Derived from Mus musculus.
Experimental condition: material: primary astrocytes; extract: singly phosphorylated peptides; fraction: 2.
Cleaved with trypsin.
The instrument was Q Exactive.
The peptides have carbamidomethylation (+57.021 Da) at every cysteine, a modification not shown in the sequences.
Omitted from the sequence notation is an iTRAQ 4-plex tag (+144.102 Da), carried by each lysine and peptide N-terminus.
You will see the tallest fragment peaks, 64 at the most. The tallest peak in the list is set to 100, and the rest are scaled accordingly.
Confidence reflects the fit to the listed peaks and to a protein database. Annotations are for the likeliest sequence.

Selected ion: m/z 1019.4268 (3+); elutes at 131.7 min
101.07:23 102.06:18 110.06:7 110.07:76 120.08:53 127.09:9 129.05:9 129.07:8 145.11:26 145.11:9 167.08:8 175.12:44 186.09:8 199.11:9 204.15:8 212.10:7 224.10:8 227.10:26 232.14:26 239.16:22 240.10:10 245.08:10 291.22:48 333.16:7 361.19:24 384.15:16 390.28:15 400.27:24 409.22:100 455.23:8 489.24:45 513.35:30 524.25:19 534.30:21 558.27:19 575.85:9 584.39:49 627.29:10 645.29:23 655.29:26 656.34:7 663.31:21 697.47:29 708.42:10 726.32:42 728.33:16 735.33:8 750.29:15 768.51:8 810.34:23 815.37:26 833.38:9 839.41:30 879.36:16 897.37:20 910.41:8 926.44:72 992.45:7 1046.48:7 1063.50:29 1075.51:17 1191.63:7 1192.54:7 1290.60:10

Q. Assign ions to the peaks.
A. y3 (409.22), immonium H (110.07), y8 (926.44), immonium F (120.08), b3 (489.24), y1 (175.12), y6 (726.32), y7 (839.41), y9 (1063.50), b1 (232.14), y5 (655.29), whole tag (145.11), internal PE (227.10), b2 (361.19), immonium Q (101.07), y11^2+ (645.29), b6 (810.34), b5 (663.31), b7 (897.37), b4-H2O (558.27), y4 (524.25), immonium E (102.06), b9-CH4SO (1075.51), b7-H2O (879.36), b7-CH4SO (833.38), internal PE-CO (199.11), a1 (204.15), y16-H3PO4^2+ (910.41), internal GQ (186.09), y9-NH3 (1046.48), internal FGQ (333.16), b8-H2O (992.45), y10 (1192.54)

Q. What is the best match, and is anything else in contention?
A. SEQSSM(ox)SIEFGQES(ph)PEHSLAMDFSR
Reliability: 98%

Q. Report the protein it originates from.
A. Microtubule-associated protein 1B (Map1b, P14873), residues 1636 to 1660.

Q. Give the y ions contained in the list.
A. y1, y3, y4, y5, y6, y7, y8, y9, y10 and y11.

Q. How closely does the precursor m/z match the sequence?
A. A theoretical m/z of 1019.4306 puts the error at -3.7 ppm.